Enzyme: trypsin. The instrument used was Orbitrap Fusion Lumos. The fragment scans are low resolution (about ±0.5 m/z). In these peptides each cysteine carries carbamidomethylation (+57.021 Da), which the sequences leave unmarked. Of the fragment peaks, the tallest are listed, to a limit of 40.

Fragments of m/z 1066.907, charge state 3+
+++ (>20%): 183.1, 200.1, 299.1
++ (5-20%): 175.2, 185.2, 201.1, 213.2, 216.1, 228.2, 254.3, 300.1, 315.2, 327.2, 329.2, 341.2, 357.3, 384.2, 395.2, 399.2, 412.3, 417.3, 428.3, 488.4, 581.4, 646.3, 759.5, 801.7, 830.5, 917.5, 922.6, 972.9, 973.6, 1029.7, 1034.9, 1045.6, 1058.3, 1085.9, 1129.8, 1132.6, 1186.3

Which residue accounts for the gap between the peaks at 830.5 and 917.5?
Delta = 87.0; match: serine (S) (residue mass 87.0).

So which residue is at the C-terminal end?
Residue: arginine (R).

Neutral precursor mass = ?
From (m/z − 1.00728) × 3 we get 3197.699 Da.

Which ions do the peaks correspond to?
| m/z | ion |
|---|---|
| 175.2 | y1 |
| 417.3 | y3 |
| 488.4 | y4 |
| 646.3 | y6 |
| 759.5 | y7 |
| 830.5 | y8 |
| 917.5 | y9 |
| 1045.6 | y10 |
| 1132.6 | y11 |
| 801.7 | y15^2 |
| 922.6 | y17^2 |
| 972.9 | y18^2 |
| 1029.7 | y19^2 |
| 1129.8 | y21^2 |
| 1186.3 | y22^2 |
| 200.1 | b2 |
| 299.1 | b3 |
| 412.3 | b4 |
| 399.2 | y3-18 |
| 183.1 | b2-17 |
| 395.2 | b4-17 |

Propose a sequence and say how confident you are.
1. AQVINTNSLSLLTQNNLNKSQSALGTAIER: confident